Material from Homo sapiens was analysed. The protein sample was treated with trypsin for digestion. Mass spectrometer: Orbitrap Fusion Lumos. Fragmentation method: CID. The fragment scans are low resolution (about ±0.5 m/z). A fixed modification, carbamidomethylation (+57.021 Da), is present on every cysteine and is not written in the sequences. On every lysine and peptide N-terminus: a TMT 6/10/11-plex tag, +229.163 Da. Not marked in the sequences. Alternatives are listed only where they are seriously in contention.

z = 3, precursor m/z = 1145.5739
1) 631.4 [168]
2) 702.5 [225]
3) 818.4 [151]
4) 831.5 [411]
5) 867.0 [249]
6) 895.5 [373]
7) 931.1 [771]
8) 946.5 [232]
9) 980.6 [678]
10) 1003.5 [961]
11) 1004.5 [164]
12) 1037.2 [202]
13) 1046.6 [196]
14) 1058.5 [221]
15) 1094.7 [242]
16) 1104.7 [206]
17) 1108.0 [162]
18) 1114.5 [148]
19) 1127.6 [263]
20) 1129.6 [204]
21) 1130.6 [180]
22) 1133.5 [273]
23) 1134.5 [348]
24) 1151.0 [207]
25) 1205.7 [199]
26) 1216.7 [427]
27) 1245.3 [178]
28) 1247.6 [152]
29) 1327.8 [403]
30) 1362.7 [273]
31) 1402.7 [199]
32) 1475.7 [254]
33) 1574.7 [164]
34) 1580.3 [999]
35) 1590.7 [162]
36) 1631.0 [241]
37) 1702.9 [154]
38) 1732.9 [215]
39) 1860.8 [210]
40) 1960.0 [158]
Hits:
- GLSISGEGGAFEQQAAGAVLDLMGDEAQNLTR: high, 90%
Elemental formula: C142[13C]4H237N40[15N]O52S
Explained intensity: 81%
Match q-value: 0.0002
Source protein: ATP-dependent RNA helicase DDX54 (DDX54, Q8TDD1)
Position in protein: 694-725
Measured neutral mass: 3433.700 Da
Order not fixed by the main ion series: G1-A10, E12-Q14, Q28-L30
Peak labels:
1) 631.4 [168] <y5>
2) 702.5 [225] <y6>
3) 818.4 [151] <?>
4) 831.5 [411] <y7>
5) 867.0 [249] <b16++>
6) 895.5 [373] <b17++>
7) 931.1 [771] <b18++>
8) 946.5 [232] <y8>
9) 980.6 [678] <b19++>
10) 1003.5 [961] <y9>
11) 1004.5 [164] <y9 13C>
12) 1037.2 [202] <b20++>
13) 1046.6 [196] <?>
14) 1058.5 [221] <b10>
15) 1094.7 [242] <b21++>
16) 1104.7 [206] <?>
17) 1108.0 [162] <?>
18) 1114.5 [148] <?>
19) 1127.6 [263] <?>
20) 1129.6 [204] <?>
21) 1130.6 [180] <?>
22) 1133.5 [273] <?>
23) 1134.5 [348] <y10>
24) 1151.0 [207] <b22++>
25) 1205.7 [199] <b11>
26) 1216.7 [427] <b23++>
27) 1245.3 [178] <b24++>
28) 1247.6 [152] <y11>
29) 1327.8 [403] <?>
30) 1362.7 [273] <y12>
31) 1402.7 [199] <b27++>
32) 1475.7 [254] <y13>
33) 1574.7 [164] <y31++ or y14>
34) 1580.3 [999] <b30++>
35) 1590.7 [162] <b14>
36) 1631.0 [241] <b31++>
37) 1702.9 [154] <y16>
38) 1732.9 [215] <b16>
39) 1860.8 [210] <b18>
40) 1960.0 [158] <b19>